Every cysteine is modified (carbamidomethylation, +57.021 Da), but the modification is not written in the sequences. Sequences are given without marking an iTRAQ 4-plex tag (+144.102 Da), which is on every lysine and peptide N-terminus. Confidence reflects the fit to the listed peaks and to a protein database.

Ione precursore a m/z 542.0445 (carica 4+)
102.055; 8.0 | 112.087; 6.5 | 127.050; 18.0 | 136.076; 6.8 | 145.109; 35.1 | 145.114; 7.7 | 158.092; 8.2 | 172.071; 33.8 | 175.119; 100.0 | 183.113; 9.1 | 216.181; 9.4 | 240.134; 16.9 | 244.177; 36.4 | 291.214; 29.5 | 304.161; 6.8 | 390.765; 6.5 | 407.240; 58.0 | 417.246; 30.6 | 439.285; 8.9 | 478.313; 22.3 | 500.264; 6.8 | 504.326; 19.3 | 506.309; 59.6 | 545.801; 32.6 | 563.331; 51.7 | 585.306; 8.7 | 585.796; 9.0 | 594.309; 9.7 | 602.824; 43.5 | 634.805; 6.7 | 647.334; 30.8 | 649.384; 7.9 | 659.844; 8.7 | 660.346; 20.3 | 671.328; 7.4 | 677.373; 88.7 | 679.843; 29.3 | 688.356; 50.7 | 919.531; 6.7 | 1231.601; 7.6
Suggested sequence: VYVGNLGNNGNKTELER (0.99)
Calculated mass: 2164.1480 Da
Precursor error: +0.4 ppm
Intensity explained: 82%
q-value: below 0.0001
Protein: Serine/arginine-rich splicing factor 3 (Srsf3, P84104)
Organism: Mus musculus
Neutral mass: 2164.149 Da
Order not fixed by the main ion series: G10-N11, T13-E14
Ions assigned:
102.055; 8.0 imm(E) | 112.087; 6.5 imm(R-NH3) | 127.050; 18.0 none | 136.076; 6.8 imm(Y) | 145.109; 35.1 tag ion | 145.114; 7.7 none | 158.092; 8.2 y1-NH3 | 172.071; 33.8 int. GN | 175.119; 100.0 y1 | 183.113; 9.1 none | 216.181; 9.4 a1 | 240.134; 16.9 none | 244.177; 36.4 b1 | 291.214; 29.5 none | 304.161; 6.8 y2 | 390.765; 6.5 none | 407.240; 58.0 b2 | 417.246; 30.6 y3 | 439.285; 8.9 none | 478.313; 22.3 a3 | 500.264; 6.8 none | 504.326; 19.3 none | 506.309; 59.6 b3 | 545.801; 32.6 y8^2 | 563.331; 51.7 b4 | 585.306; 8.7 none | 585.796; 9.0 none | 594.309; 9.7 y9-NH3^2 | 602.824; 43.5 y9^2 | 634.805; 6.7 none | 647.334; 30.8 y5 | 649.384; 7.9 none | 659.844; 8.7 y10^2 | 660.346; 20.3 b5-NH3 | 671.328; 7.4 none | 677.373; 88.7 b5 | 679.843; 29.3 y11-NH3^2 | 688.356; 50.7 y11^2 | 919.531; 6.7 y6 | 1231.601; 7.6 none

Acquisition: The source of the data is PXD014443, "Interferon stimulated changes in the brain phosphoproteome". The specimen is from Mus musculus. Conditions of this sample: material: primary astrocytes; extract: singly phosphorylated peptides; fraction: 2. Proteolysis was carried out with trypsin. Data acquired on Q Exactive.